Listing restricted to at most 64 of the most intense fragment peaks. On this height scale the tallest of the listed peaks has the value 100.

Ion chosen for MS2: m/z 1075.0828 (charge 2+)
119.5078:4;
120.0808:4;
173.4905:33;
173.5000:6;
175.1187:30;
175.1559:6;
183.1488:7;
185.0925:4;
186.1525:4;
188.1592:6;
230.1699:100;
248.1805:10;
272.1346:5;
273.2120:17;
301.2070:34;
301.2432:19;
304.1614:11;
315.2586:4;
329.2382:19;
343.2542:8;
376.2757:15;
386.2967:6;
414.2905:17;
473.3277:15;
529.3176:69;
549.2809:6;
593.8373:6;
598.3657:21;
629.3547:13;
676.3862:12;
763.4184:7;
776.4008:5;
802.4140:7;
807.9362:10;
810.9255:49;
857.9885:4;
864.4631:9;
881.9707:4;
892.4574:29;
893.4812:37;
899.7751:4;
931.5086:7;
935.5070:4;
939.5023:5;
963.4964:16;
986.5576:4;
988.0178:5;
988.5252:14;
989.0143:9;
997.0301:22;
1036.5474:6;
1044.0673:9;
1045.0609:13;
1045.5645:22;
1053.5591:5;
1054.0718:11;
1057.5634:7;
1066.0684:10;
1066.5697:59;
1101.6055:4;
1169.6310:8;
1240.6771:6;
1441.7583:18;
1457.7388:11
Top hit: [+229.1629]-ALDFSEAPSFTRPLVNR 0.99
Neutral mass: 2148.151 Da
Order not shown by the fragments: P8-R12, P13-N16
Matched peaks: 120.0808 -> imm. F, 175.1187 -> y1, 185.0925 -> PS internal, 230.1699 -> tag ion, 272.1346 -> y2-NH3, 273.2120 -> a1, 301.2070 -> b1, 386.2967 -> a2, 414.2905 -> b2, 529.3176 -> b3, 593.8373 -> y10++, 598.3657 -> y5, 629.3547 -> y11++, 676.3862 -> b4, 763.4184 -> b5, 776.4008 -> b12++, 802.4140 -> y14-NH3++, 810.9255 -> y14++, 864.4631 -> a6, 892.4574 -> b6, 935.5070 -> a7, 963.4964 -> b7, 988.0178 -> b16++, 1066.0684 -> parent-H2O++, 1066.5697 -> parent-NH3++, 1169.6310 -> y10-NH3, 1240.6771 -> y11-NH3

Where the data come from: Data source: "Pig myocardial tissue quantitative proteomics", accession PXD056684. Species: Sus scrofa domesticus. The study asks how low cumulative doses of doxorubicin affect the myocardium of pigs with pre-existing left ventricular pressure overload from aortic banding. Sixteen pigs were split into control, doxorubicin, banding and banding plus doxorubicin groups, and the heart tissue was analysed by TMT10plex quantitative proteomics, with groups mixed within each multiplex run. Sample details: strain: Large White; material: myocardial tissue. Cleavage enzyme: trypsin. Acquisition details: instrument Orbitrap Fusion, fragmentation HCD.